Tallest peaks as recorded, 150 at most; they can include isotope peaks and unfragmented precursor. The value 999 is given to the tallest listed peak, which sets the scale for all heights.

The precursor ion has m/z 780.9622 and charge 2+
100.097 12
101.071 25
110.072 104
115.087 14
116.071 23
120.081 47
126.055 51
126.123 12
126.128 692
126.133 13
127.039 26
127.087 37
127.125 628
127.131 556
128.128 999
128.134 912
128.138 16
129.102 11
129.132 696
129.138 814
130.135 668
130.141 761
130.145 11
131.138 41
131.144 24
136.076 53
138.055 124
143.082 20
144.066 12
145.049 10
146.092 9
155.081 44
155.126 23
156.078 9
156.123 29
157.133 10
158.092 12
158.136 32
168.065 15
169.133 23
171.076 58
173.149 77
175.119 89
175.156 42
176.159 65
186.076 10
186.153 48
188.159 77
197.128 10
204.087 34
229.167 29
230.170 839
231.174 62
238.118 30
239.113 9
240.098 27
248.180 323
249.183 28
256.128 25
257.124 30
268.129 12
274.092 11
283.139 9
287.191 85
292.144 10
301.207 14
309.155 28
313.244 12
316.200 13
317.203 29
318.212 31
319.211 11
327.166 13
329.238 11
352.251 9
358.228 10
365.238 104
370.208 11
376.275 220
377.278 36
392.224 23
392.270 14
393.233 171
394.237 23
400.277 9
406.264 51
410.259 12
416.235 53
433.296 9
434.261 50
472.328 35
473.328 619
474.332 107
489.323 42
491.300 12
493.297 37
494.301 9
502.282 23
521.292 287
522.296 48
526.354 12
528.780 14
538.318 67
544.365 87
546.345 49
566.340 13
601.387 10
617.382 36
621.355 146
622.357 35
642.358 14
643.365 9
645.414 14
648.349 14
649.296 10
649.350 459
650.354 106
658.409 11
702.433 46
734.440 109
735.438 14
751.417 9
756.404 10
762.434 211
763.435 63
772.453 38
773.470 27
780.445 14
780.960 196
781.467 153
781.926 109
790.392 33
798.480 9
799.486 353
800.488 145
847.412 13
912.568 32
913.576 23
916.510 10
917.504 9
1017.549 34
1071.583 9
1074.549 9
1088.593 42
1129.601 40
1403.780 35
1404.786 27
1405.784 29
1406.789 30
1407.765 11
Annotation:
ion	m/z
y1	376.275
y2	473.328
y3	544.365
y4	645.414
y5	702.433
y6	799.486
y7	912.568
b1	393.233
b2	521.292
b3	649.350
b4	762.434
b6	916.510
b7	1017.549
b8	1088.593
y3-H2O	526.354
a1	365.238
a2	493.297
a3	621.355
a4	734.440
prec-NH3^2	772.453
prec^2	780.960
int. PG-CO	127.087
int. PG	155.081
int. PGT-H2O	238.118
int. PGT	256.128
int. QQ	257.124
int. PGTA	327.166
int. QQL	370.208
imm. Q	101.071
imm. Y	136.076
cleaved tag	230.170
reporter	126.123
reporter	126.128
reporter	126.133
reporter	127.125
reporter	127.131
reporter	128.128
reporter	128.134
reporter	128.138
reporter	129.132
reporter	129.138
reporter	130.135
reporter	130.141
reporter	130.145
reporter	131.138
reporter	131.144
cleaved tag iso1	231.174
y1 iso1	377.278
b1 iso1	394.237
y2 iso1	474.332
a2 iso1	494.301
b2 iso1	522.296
a3 iso1	622.357
b3 iso1	650.354
a4 iso1	735.438
b4 iso1	763.435
prec^2 iso1	781.467
y6 iso1	800.488
y7 iso1	913.576
Proposed peptide: [TMT6plex]-YQQLPGTAPK[TMT6plex], secure, 99%
Chemical formula: C66[13C]8H119N15[15N]2O19 | Mass error: +1.4 ppm | Matched intensity: 81% | Bonds covered: 9 of 9 | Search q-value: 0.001 | Measured neutral mass: 1559.910 Da | Peptide ends: one end was not made by the enzyme | Residues whose order the peaks leave open: none

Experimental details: The sample under study is from Homo sapiens. Experimental condition: run type: fraction series; material: corneal stroma tissue (surgical lenticule); clinical group: myopia; tmt channels: low myopia (3 pools) and high myopia (3 pools); fraction: fraction 11. The proteins had been digested by trypsin. Run on Q Exactive, fragmented with HCD.